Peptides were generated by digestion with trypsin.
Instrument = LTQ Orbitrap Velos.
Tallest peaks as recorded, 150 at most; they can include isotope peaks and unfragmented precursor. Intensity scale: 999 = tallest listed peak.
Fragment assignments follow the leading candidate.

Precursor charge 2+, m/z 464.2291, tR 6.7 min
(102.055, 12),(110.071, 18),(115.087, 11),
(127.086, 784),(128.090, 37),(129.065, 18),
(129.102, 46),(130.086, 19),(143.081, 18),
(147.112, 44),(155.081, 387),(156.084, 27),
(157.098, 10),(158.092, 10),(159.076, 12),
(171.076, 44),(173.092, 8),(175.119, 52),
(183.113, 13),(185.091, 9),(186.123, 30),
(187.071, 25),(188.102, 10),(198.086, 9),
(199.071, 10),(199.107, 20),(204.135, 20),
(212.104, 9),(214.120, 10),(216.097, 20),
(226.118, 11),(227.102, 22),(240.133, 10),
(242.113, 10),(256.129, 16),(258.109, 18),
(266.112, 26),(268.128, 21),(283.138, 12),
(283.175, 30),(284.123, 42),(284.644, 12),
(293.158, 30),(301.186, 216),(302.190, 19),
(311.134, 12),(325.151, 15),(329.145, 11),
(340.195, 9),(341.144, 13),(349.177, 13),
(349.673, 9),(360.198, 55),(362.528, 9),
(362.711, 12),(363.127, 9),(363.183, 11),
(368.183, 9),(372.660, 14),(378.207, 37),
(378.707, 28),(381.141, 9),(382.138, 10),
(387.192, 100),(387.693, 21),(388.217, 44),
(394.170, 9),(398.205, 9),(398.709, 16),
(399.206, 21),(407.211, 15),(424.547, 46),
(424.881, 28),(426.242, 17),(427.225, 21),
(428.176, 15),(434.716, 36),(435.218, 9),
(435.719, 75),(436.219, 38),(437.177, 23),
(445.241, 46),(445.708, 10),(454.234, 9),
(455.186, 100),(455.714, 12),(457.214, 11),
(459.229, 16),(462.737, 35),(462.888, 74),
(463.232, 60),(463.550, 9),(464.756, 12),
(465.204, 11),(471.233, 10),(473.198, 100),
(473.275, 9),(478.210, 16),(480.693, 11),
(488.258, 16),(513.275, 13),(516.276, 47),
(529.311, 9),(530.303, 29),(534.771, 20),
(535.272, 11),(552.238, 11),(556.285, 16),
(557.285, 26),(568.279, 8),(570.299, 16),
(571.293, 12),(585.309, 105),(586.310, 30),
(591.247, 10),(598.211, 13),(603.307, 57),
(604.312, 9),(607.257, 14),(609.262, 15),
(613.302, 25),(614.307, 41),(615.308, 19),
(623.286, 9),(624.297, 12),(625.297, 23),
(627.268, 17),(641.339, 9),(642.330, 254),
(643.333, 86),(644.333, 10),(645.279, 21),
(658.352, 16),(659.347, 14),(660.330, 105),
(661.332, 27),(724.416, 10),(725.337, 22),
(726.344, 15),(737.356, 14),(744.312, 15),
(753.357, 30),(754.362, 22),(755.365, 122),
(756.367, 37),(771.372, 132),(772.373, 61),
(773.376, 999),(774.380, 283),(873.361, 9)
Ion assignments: y1 at 147.112, y2 at 204.135, y3 at 301.186, y4 at 388.217, y5 at 445.241, y6 at 516.276, y7 at 603.307, y8 at 660.330, y9 at 773.376, y9++ at 387.192, y10++ at 435.719, b2 at 155.081, b3 at 268.128, b4 at 325.151, b8 at 627.268, y1-H2O at 129.102, y1-NH3 at 130.086, y2-H2O at 186.123, y3-H2O at 283.175, y5-H2O at 427.225, y5-H2O++ at 214.120, y9-H2O at 755.365, b5-H2O at 394.170, b8-H2O at 609.262, a2 at 127.086, a3 at 240.133, precursor-NH3++ at 455.714, int AG at 129.065, int P(ox)G-CO at 143.081, int SP-CO at 157.098, int SA at 159.076, int P(ox)G at 171.076, int SP at 185.091, int GSA-H2O at 198.086, int GSA at 216.097, int GSP at 242.113, int P(ox)GS at 258.109, int P(ox)GSA at 329.145, int P(ox)GSAGS at 473.198, a2 13C at 128.090, b2 13C at 156.084, y3 13C at 302.190, y9++ 13C at 387.693, y10++ 13C at 436.219, y7 13C at 604.312, y8 13C at 661.332, y9-H2O 13C at 756.367, y9 13C at 774.380
Putative peptide: GPP(ox)GSAGSPGK, 90%
Mods: oxidation on P3
Molecular formula: C38H62N12O15
Calculated monoisotopic mass: 926.4458 Da
Precursor mass error: -2.3 ppm
Share of listed intensity explained: 62%
Bonds covered: 10 of 10
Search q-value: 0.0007
Measured neutral mass: 926.444 Da